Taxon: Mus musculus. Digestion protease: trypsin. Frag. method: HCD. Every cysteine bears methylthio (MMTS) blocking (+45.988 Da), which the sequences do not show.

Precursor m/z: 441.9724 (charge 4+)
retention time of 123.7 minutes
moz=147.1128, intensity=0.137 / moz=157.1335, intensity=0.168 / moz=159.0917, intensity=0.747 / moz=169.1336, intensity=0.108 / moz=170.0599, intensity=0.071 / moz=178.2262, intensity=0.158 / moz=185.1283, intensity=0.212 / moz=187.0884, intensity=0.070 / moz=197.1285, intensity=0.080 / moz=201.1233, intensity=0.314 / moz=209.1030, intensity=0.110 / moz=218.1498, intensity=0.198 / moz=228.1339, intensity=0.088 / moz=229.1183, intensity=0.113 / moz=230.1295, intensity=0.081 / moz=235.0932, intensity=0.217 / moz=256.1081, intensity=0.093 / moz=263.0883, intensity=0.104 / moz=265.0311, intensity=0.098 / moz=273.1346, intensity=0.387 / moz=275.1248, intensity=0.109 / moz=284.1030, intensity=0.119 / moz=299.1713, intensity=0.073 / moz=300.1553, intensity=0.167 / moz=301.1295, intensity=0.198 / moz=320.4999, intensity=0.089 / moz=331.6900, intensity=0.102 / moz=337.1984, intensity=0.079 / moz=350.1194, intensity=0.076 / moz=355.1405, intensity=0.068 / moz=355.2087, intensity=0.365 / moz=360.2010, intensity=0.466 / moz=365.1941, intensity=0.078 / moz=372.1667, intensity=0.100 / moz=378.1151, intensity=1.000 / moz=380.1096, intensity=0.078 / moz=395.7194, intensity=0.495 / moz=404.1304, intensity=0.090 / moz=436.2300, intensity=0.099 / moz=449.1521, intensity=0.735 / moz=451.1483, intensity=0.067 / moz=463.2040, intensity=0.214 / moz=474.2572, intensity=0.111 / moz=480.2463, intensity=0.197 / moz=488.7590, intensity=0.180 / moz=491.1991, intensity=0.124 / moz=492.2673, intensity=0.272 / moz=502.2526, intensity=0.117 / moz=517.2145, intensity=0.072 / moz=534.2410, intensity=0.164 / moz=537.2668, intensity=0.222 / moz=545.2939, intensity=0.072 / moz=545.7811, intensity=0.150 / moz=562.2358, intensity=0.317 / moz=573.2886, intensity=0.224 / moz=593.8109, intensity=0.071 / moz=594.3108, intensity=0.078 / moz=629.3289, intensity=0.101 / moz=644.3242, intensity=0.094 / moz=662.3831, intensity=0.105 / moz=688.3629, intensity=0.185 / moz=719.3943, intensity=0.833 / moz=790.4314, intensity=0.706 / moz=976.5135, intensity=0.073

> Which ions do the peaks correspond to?
y1 = 147.1128 | int(IA-CO) = 157.1335 | imm. W = 159.0917 | int(IA) = 185.1283 | y2-NH3 = 201.1233 | int(HA) = 209.1030 | y2 = 218.1498 | int(IN) = 228.1339 | int(DI) = 229.1183 | a2 = 235.0932 | b2 = 263.0883 | int(CD) = 265.0311 | int(NW-CO) = 273.1346 | int(HH) = 275.1248 | int(AIN) = 299.1713 | int(DIA) = 300.1553 | int(NW) = 301.1295 | y6^2 = 331.6900 | y3-H2O = 337.1984 | a3 = 350.1194 | y3 = 355.2087 | y7^2 = 360.2010 | int(GGLH) = 365.1941 | int(NWA) = 372.1667 | b3 = 378.1151 | y8^2 = 395.7194 | int(CDIA) = 449.1521 | a4 = 463.2040 | y4-H2O = 474.2572 | y9-NH3^2 = 480.2463 | y9^2 = 488.7590 | b4 = 491.1991 | y4 = 492.2673 | a5 = 534.2410 | y10-NH3^2 = 537.2668 | y10^2 = 545.7811 | b5 = 562.2358 | y11-NH3^2 = 593.8109 | y11-NH3^2 isotope = 594.3108 | y12-NH3^2 = 629.3289 | y7 = 719.3943 | y8 = 790.4314 | y9 = 976.5135

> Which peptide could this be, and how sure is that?
ICDIAINWAGGLHHAK
Confidence: high, 99%

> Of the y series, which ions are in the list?
y1, y2, y3, y4, y6, y7, y8, y9 and y10.

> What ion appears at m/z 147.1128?
At m/z 147.1128 the ion is y1, which denotes the last residue (K), charge 1+.

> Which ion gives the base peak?
That peak, m/z 378.1151, is b3: the first 3 residues (ICD), charge 1+.